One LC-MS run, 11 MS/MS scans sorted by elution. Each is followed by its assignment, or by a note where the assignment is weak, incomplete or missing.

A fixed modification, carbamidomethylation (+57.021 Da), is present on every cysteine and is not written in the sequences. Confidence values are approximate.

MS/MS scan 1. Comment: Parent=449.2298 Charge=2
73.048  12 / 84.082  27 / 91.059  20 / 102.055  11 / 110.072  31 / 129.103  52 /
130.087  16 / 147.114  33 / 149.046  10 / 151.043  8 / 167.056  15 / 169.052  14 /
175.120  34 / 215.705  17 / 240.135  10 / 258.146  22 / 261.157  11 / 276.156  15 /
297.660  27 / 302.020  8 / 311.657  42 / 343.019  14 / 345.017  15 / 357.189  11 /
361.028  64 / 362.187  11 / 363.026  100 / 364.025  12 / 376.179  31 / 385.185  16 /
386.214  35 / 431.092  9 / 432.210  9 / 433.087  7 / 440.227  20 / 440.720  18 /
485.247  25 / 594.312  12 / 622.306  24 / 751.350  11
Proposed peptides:
1) RAEQHEK 0.65
2) none of these 0.35
Peak labels:
84.082	imm K-NH3
102.055	imm E
110.072	imm H
129.103	y1-H2O
130.087	y1-NH3
147.114	y1
258.146	y2-H2O
276.156	y2
311.657	b5++
357.189	b3
376.179	b6++
440.227	precursor-H2O++
440.720	precursor-NH3++
485.247	b4
594.312	a5
622.306	b5
751.350	b6

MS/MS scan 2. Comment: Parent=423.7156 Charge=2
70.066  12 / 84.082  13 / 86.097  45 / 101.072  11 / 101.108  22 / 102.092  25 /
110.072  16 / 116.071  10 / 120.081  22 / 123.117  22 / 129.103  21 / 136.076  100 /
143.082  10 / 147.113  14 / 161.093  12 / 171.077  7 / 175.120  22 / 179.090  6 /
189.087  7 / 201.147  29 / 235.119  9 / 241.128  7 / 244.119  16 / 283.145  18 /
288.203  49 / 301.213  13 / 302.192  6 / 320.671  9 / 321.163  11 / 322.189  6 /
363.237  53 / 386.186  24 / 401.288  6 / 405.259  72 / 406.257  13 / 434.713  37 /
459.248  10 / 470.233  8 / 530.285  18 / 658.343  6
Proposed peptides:
1) STQAHFR 0.90
Peak labels:
101.072	imm Q
110.072	imm H
120.081	imm F
161.093	a2
171.077	b2-H2O
175.120	y1
189.087	b2
321.163	y5-NH3++
322.189	y2
459.248	y3
530.285	y4
658.343	y5

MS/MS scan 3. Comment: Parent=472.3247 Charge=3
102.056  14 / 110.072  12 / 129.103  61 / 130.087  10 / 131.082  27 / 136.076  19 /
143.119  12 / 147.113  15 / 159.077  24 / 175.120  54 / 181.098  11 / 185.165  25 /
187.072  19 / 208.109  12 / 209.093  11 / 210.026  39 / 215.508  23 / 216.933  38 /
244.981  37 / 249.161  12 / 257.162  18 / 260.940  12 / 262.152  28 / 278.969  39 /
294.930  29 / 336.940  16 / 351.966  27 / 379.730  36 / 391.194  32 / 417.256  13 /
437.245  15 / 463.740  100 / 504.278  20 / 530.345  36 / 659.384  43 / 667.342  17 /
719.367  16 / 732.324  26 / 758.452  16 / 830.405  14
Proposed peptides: unknown

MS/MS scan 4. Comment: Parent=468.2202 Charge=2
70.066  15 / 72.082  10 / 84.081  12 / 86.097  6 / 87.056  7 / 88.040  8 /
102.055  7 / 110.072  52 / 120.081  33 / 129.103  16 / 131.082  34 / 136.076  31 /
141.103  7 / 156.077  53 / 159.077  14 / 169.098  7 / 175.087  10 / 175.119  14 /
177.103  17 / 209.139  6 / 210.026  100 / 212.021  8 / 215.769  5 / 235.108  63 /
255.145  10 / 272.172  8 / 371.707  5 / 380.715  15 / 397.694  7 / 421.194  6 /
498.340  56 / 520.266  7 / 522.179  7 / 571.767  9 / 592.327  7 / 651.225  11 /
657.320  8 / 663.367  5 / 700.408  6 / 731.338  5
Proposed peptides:
1) GFGGGGSGPSR 0.50
2) none of these 0.50
Peak labels:
70.066	imm P
120.081	imm F
175.119	y1
177.103	a2
731.338	y9

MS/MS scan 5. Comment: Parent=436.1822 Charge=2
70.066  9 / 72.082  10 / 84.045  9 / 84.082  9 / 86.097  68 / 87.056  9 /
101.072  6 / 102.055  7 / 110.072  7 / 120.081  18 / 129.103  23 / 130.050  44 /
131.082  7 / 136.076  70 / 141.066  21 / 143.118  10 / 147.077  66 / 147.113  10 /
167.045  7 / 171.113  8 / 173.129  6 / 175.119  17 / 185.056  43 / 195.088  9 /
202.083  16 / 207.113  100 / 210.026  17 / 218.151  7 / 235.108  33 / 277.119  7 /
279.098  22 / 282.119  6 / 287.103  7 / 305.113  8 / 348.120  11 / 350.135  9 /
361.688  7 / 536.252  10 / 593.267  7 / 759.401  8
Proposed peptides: no reliable match

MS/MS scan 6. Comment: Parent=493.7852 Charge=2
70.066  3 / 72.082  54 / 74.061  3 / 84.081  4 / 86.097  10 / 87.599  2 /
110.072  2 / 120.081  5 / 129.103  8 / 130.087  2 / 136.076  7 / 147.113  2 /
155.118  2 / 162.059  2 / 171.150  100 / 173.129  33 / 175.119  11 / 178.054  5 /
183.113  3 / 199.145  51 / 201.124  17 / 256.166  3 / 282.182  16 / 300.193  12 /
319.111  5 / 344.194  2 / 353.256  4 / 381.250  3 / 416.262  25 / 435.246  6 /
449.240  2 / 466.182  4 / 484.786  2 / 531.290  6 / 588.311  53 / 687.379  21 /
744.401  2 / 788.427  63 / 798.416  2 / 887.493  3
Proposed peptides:
1) VVTVGDGIAR 0.99
Peak labels:
72.082	imm V
74.061	imm T
86.097	imm L/I
171.150	a2
173.129	internal-VT-CO
175.119	y1
183.113	internal-VT-H2O
199.145	b2
201.124	internal-VT
282.182	b3-H2O
300.193	b3
344.194	y7++
381.250	b4-H2O
416.262	y4
435.246	y9-H2O++
484.786	precursor-H2O++
531.290	y5
588.311	y6
687.379	y7
788.427	y8
887.493	y9

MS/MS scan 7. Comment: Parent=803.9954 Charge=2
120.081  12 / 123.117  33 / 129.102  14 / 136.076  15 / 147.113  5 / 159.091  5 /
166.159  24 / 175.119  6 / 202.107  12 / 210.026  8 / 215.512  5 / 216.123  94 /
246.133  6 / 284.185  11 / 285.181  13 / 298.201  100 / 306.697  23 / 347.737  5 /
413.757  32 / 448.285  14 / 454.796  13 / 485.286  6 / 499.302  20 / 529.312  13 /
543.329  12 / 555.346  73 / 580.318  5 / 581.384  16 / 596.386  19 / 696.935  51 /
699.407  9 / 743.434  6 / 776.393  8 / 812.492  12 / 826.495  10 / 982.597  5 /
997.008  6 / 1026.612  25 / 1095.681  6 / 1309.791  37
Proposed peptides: none found

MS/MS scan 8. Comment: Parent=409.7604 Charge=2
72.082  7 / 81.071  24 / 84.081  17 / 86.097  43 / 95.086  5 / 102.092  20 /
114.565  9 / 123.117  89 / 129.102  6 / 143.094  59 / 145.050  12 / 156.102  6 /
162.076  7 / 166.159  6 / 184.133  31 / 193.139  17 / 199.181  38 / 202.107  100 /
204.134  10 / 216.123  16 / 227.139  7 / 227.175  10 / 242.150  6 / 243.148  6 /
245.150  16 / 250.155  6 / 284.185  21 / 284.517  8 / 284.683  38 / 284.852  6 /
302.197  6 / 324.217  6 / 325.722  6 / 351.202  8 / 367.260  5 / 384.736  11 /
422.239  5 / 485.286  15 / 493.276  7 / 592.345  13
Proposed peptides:
1) LIVAAFGK 0.85
2) none of these 0.15
Peak labels:
72.082	imm V
84.081	imm K-NH3
86.097	imm L/I
129.102	y1-H2O
199.181	a2
204.134	y2
227.175	b2
351.202	y3
422.239	y4
493.276	y5
592.345	y6

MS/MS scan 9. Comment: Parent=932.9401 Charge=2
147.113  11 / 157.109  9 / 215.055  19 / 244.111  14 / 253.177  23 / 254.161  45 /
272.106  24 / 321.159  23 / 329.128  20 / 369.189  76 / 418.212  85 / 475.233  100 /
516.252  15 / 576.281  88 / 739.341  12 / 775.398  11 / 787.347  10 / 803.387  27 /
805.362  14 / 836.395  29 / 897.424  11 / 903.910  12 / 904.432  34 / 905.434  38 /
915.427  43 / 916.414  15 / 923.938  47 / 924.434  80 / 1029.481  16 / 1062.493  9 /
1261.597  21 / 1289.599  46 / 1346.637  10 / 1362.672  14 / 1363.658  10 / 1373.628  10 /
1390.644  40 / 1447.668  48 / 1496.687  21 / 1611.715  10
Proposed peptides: none found

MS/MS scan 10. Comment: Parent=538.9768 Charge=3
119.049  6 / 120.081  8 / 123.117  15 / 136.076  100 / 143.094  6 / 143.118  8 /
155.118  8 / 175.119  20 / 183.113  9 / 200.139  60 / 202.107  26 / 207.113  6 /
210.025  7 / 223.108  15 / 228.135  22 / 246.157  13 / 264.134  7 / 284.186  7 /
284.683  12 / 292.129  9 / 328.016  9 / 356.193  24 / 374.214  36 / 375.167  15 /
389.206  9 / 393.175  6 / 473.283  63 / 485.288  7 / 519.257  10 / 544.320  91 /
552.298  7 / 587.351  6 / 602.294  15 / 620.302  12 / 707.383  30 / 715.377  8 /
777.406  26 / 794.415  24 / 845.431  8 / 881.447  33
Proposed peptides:
1) VGKQLVNVPQFMVR 0.55
2) none of these 0.45
Peak labels:
120.081	imm F
175.119	y1
389.206	y6++
552.298	y4
777.406	y6

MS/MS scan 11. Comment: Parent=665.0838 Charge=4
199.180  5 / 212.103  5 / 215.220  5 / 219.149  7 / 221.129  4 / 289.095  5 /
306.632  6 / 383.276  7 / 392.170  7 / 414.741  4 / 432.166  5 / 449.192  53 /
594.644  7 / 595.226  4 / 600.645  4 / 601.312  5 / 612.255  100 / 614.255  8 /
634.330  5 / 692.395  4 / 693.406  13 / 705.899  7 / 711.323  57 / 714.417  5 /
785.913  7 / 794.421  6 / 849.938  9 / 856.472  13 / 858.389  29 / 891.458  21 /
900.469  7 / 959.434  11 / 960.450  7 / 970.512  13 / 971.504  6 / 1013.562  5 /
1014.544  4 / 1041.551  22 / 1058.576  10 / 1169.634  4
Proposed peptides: no reliable match

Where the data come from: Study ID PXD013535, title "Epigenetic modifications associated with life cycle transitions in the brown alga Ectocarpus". The sample was prepared from Ectocarpus siliculosus. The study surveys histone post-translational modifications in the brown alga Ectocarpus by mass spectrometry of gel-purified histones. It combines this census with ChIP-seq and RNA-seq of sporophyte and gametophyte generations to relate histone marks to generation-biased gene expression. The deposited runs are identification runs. Sample conditions: strain: Ec32; material: histones from isolated nuclei; extract: acid-extracted histones, SDS-PAGE gel band, protease digest. enzyme=trypsin. The fragmentation method was HCD, and the measurements were made on Q Exactive HF-X.